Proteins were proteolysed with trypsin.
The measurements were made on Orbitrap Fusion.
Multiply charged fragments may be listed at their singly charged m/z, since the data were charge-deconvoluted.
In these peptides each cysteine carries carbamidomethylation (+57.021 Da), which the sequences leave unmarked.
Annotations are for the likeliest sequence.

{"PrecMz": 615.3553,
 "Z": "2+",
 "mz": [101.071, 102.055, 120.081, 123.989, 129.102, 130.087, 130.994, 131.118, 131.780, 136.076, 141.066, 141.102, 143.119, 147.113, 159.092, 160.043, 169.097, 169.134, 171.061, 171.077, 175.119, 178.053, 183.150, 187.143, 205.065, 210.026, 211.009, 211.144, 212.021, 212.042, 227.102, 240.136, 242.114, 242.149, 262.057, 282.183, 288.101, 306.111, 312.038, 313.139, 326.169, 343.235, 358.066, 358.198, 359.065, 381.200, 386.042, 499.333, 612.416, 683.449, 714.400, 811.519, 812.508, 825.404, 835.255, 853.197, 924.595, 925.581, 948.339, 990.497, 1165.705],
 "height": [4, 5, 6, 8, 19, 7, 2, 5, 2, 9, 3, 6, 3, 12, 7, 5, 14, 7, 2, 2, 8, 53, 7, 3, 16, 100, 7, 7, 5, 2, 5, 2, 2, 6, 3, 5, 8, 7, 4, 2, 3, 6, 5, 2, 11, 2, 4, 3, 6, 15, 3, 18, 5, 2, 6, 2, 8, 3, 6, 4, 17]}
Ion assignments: y1 at 147.113; y3 at 343.235; y4 at 499.333; y5 at 612.416; y6 at 683.449; y7 at 811.519; y8 at 924.595; b2 at 205.065; b3 at 306.111; y1-18 at 129.102; y1-17 at 130.087; b2-64 at 141.066; b3-64 at 242.114; b3-18 at 288.101; imm. Q at 101.071
Match: M[+15.9949]GTIQALRPVK
Reliability: 99%
PTMs: oxidation on M1
Calculated monoisotopic mass: 1228.6962 Da
Precursor error: -0.1 ppm
Intensity explained: 26%
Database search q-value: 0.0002
Order not fixed by the main ion series: M1-G2, P9-V10